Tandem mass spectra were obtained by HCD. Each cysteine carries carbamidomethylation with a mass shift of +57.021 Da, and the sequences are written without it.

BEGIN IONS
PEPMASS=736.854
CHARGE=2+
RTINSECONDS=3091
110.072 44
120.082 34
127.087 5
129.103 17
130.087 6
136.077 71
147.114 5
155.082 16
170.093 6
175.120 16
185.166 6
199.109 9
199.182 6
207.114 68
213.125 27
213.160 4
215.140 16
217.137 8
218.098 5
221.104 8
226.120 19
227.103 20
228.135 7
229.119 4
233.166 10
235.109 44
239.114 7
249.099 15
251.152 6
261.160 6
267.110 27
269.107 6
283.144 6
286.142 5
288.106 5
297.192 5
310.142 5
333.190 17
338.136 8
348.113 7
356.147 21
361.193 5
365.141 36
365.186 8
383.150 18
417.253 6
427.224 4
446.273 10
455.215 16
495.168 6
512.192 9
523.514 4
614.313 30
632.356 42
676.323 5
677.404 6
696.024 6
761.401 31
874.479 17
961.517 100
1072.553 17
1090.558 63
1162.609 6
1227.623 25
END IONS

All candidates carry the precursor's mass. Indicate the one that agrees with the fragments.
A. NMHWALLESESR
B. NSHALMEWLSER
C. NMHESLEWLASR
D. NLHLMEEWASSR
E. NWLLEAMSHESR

C, that is, NMHESLEWLASR.

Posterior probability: 0.99
Matched peaks:
110.072 → immonium H
175.120 → y1
218.098 → a2
239.114 → int. HE-28
249.099 → int. HE-18
267.110 → int. HE
269.107 → int. MH
333.190 → y3
365.141 → b3-18
383.150 → b3
446.273 → y4
495.168 → b4-17
512.192 → b4
614.313 → y10^2+
632.356 → y5
761.401 → y6
874.479 → y7
961.517 → y8
1072.553 → y9-18
1090.558 → y9
1227.623 → y10